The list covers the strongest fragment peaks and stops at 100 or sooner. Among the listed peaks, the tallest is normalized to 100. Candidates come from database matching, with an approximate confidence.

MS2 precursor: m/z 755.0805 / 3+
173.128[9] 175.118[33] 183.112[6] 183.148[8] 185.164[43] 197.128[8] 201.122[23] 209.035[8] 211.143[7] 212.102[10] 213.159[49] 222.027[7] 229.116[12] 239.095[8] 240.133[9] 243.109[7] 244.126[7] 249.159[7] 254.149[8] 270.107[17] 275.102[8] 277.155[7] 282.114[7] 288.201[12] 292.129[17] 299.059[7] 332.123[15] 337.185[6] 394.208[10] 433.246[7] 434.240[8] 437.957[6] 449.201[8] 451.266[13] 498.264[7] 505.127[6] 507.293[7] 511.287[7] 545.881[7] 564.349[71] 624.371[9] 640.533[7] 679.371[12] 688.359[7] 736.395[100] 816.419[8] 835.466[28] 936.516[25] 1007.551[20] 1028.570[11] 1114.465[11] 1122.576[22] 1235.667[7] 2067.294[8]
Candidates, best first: {"LVIGPGSLYQIDATVGDIYLR": 0.99}
Mods: none; Elemental formula: C104H167N25O31; Precursor mass error: -2.8 ppm; Matched intensity: 71%; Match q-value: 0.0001; Organism: Nitrospira moscoviensis
Peak labels: int. SL-28 = 173.128; y1 = 175.118; int. SL-18 = 183.112; a2 = 185.164; int. SL = 201.122; int. GPG = 212.102; b2 = 213.159; int. ID = 229.116; int. LY-28 = 249.159; int. LY = 277.155; y2 = 288.201; int. YQ = 292.129; y3-17 = 434.240; int. GDIY = 449.201; y3 = 451.266; y4 = 564.349; b7 = 624.371; y5 = 679.371; y6 = 736.395; y7 = 835.466; y8 = 936.516; y9 = 1007.551; b10 = 1028.570; y10 = 1122.576; y11 = 1235.667

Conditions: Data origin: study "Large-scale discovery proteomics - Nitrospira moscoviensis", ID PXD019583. Organism(s): Nitrospira moscoviensis. Conditions of this sample: run type: fraction series; strain: M-1; genome: NZ_CP011801.1; material: cells; medium: NOB mineral salts medium with nitrite; setting: membrane bioreactor, steady state; extract: soluble protein fraction, high pH reversed-phase fractionated; fraction: high pH fraction 7. Proteins were proteolysed with trypsin. Instrument of acquisition: Q Exactive.